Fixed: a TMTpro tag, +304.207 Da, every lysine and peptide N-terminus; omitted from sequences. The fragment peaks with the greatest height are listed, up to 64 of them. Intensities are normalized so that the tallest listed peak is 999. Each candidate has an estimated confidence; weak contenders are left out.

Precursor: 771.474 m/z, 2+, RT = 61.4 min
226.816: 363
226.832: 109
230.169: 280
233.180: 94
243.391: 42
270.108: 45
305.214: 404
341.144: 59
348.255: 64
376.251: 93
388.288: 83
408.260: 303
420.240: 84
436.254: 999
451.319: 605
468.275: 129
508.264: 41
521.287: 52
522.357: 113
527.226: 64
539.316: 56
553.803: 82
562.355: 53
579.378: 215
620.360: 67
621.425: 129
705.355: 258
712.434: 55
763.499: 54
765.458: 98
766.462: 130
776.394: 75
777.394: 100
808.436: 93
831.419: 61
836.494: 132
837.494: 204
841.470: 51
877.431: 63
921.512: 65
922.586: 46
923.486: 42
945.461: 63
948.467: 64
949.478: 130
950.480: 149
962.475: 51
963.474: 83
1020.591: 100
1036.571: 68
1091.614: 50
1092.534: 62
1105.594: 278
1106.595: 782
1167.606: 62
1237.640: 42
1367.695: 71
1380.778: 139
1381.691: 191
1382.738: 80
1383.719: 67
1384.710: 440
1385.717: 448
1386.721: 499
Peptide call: DTVTSIVAK - fairly confident
Calculated mass: 1540.9322 Da; Explained intensity: 18%; Source protein: Porin (Bd0459, Q6MQK7); Observed mass: 1540.933 Da
Fragment matches: tag ion at 305.214; b1 at 420.240; y1 at 451.319; b2 at 521.287; y2 at 522.357; b3 at 620.360; y3 at 621.425; b5 at 808.436; b6 at 921.512; y6 at 922.586; b7 at 1020.591; b8 at 1091.614
Likely co-fragmented peptide: MPGDAWQK (2+), giving y2 at 579.378; b4 at 705.355; y3 at 765.458; b5 at 776.394; y4 at 836.494; b6 at 962.475; y7 at 1105.594

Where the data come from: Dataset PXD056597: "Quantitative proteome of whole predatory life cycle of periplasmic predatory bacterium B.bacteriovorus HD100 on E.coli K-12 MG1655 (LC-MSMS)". Sample origin: Bdellovibrio bacteriovorus HD100. enzyme=trypsin. Which instrument? Orbitrap Fusion Lumos.